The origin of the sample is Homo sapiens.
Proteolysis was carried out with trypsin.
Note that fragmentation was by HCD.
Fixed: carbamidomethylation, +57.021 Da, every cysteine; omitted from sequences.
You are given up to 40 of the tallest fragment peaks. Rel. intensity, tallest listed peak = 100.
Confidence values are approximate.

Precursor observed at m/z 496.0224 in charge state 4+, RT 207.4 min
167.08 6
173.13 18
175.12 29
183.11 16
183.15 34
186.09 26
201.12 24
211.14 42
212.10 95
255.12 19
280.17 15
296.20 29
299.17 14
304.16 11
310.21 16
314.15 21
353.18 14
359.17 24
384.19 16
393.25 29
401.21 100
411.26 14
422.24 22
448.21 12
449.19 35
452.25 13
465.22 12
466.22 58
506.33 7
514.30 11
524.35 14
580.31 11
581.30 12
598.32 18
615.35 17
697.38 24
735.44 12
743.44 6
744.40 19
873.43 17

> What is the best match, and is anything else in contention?
1. QQLVEVIGQLEETLPER (very high, 99%)

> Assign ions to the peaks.
y1 (175.12) | y5-H2O^2+ (299.17) | y2 (304.16) | b3-NH3 (353.18) | y3-NH3 (384.19) | y3 (401.21) | b4-NH3 (452.25) | y4 (514.30) | b5-H2O (580.31) | b5-NH3 (581.30) | b5 (598.32) | y5 (615.35) | b6 (697.38) | y6 (744.40) | y7 (873.43)

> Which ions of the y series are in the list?
y1, y2, y3, y4, y5, y6 and y7.

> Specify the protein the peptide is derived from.
Synemin (SYNM, O15061), residues 947 to 963.